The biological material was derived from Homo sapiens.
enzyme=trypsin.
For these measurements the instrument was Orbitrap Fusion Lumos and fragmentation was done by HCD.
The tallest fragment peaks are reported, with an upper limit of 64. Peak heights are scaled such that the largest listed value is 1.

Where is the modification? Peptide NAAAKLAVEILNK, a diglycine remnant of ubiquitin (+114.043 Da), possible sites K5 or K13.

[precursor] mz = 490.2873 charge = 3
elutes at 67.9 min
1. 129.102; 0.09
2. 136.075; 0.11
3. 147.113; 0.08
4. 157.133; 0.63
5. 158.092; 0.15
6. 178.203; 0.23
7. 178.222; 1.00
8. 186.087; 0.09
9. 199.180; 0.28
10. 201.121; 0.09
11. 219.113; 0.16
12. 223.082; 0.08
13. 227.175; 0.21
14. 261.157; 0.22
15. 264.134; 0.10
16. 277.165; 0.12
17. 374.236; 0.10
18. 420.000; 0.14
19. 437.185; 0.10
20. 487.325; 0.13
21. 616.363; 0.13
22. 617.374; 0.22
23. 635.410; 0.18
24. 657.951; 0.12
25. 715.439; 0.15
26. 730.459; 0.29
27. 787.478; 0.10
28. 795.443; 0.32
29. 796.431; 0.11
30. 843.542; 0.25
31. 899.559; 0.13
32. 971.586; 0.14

So it is K5: NAAAK[GG]LAVEILNK. Fits K5, not K13: y4 at 487.325, y5 at 616.363 and y6 at 715.439.

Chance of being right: 0.99
Peak labels:
129.102 → y1-H2O
147.113 → y1
158.092 → a2
186.087 → b2
261.157 → y2
374.236 → y3
487.325 → y4
616.363 → y5
715.439 → y6
899.559 → y8